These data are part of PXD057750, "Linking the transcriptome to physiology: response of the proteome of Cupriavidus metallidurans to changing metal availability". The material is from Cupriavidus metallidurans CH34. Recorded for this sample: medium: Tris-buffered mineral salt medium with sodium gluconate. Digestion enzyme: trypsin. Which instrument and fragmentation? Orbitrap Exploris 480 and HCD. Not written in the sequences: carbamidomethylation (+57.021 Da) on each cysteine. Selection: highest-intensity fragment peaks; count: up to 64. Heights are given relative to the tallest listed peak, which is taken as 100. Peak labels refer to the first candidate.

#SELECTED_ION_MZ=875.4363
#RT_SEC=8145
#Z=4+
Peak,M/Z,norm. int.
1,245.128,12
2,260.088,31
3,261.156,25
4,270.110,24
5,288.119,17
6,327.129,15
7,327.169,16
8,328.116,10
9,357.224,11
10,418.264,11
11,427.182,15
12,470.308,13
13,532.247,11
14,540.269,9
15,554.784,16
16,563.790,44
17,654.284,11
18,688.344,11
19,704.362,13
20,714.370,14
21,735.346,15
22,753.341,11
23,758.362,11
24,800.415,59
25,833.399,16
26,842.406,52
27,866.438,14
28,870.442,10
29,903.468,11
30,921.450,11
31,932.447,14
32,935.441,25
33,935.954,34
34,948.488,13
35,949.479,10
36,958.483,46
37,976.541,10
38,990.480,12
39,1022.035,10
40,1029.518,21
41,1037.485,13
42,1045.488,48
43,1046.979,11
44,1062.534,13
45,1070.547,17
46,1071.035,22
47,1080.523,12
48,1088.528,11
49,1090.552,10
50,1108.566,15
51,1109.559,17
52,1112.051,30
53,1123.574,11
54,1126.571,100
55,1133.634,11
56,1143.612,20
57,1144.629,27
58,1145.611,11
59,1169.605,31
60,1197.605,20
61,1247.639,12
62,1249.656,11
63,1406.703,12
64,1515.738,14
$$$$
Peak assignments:
ion	m/z
y2	261.156
y7	800.415
y9	958.483
y10	1029.518
y11	1126.571
y11 2+	563.790
y12	1197.605
b9	932.447
b14 2+	758.362
b16 2+	842.406
b17 2+	935.441
b19 2+	1045.488
y11-H2O	1108.566
y11-NH3	1109.559
y11-H2O 2+	554.784
b16-H2O 2+	833.399
int. PND	327.129
int. PDD	328.116
int. PDDV	427.182
int. PDDVI	540.269
int. PAWYGL	688.344
Sequence: VPTFGEMGLKEPNDPAWYGLVAPAGTPDDVINK, 0.90
PTMs: none | Formula: C159H240N38O49S | Calculated mass: 3497.7177 Da | Mass error: -0.5 ppm | Backbone bonds with an ion: 11 of 32 | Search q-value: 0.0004 | Order not fixed by the main ion series: V1-L9, K10-D14, P15-A16, Y18-G19, L20-V21, G25-T26, P27-I31, N32-K33